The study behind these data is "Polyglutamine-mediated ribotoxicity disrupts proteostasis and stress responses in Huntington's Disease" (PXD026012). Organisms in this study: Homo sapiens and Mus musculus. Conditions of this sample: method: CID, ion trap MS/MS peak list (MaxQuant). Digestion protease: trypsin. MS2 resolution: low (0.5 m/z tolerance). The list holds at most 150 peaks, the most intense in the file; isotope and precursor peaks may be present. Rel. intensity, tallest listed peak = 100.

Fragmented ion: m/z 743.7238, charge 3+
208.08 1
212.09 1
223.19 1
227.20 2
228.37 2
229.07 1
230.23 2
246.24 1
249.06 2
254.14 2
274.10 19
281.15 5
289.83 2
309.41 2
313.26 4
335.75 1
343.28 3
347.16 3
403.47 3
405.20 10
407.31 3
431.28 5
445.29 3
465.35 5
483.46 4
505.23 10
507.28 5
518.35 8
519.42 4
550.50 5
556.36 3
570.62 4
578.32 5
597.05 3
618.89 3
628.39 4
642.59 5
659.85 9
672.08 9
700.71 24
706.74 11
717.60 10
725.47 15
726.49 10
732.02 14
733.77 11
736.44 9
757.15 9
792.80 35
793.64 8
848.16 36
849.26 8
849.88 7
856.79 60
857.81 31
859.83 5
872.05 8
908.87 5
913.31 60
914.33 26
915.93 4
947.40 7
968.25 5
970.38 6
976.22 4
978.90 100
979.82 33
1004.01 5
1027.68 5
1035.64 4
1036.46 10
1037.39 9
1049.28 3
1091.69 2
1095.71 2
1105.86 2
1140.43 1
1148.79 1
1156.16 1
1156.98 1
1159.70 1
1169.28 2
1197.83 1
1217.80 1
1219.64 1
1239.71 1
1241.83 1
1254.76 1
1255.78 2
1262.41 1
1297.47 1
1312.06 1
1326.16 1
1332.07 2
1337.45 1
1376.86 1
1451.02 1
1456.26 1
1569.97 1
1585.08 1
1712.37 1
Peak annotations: 407.31 -> y3, 700.71 -> y13^2, 757.15 -> y14^2, 505.23 -> y14^3, 856.79 -> y16^2, 913.31 -> y17^2, 978.90 -> y18^2, 1036.46 -> y19^2, 274.10 -> b2, 405.20 -> b3, 518.35 -> b4, 717.60 -> b6, 672.08 -> y12^2 or b13^2, 792.80 -> y15^2 or b15^2, 519.42 -> b4 isotope
Leading candidate: [+57.0215]-TDMIQALGGVEGILEHTLFK (75%); else TD[+57.0215]MIQALGGVEGILEHTLFK (10%)
Measured neutral mass: 2228.150 Da